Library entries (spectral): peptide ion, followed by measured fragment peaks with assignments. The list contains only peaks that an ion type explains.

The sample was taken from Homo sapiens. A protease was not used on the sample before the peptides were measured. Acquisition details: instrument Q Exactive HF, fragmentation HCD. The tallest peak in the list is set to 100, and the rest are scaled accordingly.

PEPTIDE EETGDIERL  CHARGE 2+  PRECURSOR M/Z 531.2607
74.061 100 immonium T
84.045 60 immonium E-H2O
86.097 92 immonium L/I
102.055 44 a1
131.082 14 TG-CO internal
132.102 24 y1
141.066 8 TG-H2O internal
159.077 32 TG internal
215.139 9 IE-CO internal
231.098 86 a2
241.082 62 b2-H2O
243.134 7 IE internal
256.093 5 TGD-H2O internal
259.093 44 b2
271.177 7 y2-NH3
274.104 56 TGD internal
288.203 49 y2
342.130 27 b3-H2O
393.212 8 y7-H2O++
399.152 7 b4-H2O
399.235 12 y3-H2O
402.218 10 y7++
417.246 96 y3
514.179 11 b5-H2O
645.357 67 y5
684.369 7 y6-H2O
702.379 96 y6
803.427 89 y7
932.470 5 y8
Posterior probability: 99%

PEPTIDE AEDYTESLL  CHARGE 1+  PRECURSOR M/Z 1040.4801
136.076 44 immonium Y
173.092 13 a2
201.087 30 b2
245.186 10 y2
300.119 19 TES-H2O internal
316.114 100 b3
318.130 29 TES internal
332.218 15 y3
362.135 44 DYT-H2O internal
376.150 26 YTE-H2O internal
380.146 28 DYT internal
394.163 13 YTE internal
451.182 38 a4
479.177 16 b4
481.193 10 YTES internal
509.189 18 EDYT internal
562.214 31 b5-H2O
580.226 27 b5
691.259 27 b6-H2O
778.289 38 b7-H2O
796.304 20 b7
891.375 19 b8-H2O
Posterior probability: 99%

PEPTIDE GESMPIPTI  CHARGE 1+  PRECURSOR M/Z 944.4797
70.066 19 immonium P
86.097 13 immonium L/I
104.053 3 immonium M
171.113 5 PT-CO internal
183.149 16 PI-CO internal
187.072 3 b2
199.108 25 PT internal
211.144 12 PI internal
215.139 2 y2-H2O
233.150 8 y2
274.104 21 b3
298.122 5 SMP-H2O internal
312.191 6 y3-H2O
316.133 2 SMP internal
330.203 100 y3
342.184 3 MPI internal
387.134 6 b4-H2O
405.144 4 b4
409.245 2 PIPT internal
443.287 2 y4
540.339 7 y5
Posterior probability: 99%